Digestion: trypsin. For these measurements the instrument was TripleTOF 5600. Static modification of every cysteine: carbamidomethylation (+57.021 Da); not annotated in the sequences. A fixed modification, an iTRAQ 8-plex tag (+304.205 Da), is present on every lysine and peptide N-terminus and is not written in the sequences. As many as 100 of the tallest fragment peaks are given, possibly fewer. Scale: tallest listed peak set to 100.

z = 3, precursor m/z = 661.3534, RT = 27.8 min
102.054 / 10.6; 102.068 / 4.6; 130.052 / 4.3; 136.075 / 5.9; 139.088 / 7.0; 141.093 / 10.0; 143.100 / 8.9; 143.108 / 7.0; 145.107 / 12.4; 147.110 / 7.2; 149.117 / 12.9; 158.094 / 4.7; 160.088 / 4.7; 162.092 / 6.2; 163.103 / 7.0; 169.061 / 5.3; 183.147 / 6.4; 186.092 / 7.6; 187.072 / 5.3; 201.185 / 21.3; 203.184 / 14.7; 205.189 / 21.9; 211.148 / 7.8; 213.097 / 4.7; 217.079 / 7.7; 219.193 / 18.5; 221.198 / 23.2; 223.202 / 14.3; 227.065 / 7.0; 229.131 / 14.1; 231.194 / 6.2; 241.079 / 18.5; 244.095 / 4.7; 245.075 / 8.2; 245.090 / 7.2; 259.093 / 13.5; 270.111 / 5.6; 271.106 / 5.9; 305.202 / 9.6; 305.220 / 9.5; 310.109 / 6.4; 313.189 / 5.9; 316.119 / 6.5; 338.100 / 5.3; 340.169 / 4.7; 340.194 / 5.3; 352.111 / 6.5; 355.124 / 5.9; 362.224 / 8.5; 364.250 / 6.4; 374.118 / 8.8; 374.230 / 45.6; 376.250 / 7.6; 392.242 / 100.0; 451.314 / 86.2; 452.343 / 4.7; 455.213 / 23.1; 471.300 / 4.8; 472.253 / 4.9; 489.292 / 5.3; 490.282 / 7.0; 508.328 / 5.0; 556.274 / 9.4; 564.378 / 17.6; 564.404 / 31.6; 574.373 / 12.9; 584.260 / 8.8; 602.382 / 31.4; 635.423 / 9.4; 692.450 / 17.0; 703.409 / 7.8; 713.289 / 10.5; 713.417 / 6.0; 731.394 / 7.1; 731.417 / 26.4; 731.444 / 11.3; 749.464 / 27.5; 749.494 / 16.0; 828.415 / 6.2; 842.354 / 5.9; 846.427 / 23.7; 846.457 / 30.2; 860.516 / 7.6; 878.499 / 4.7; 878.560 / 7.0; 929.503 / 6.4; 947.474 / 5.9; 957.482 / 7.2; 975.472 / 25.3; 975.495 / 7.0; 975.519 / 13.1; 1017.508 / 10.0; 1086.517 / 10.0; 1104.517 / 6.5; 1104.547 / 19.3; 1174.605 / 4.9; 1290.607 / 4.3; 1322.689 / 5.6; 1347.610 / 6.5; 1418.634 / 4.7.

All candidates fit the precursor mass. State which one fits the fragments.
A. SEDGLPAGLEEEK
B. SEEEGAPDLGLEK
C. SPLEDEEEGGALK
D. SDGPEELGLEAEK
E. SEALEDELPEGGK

C, i.e. SPLEDEEEGGALK. For the b and y ions, the match counts are 3 for A, 3 for B, 14 for C, 2 for D and 3 for E.

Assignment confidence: almost certain, 99%
Fragment ions: 451.31 is y1+, 564.40 is y2+, 692.45 is y4+, 749.49 is y5+, 392.24 is b1+, 489.29 is b2+, 602.38 is b3+, 731.42 is b4+, 846.46 is b5+, 975.50 is b6+, 1104.55 is b7+, 1290.61 is b9+, 1347.61 is b10+, 1418.63 is b11+, 860.52 is y6-H2O+, 713.42 is b4-H2O+, 957.48 is b6-H2O+, 1086.52 is b7-H2O+, 364.25 is a1+, 374.12 is internal EDE, 455.21 is internal PLED, 102.05 is immonium E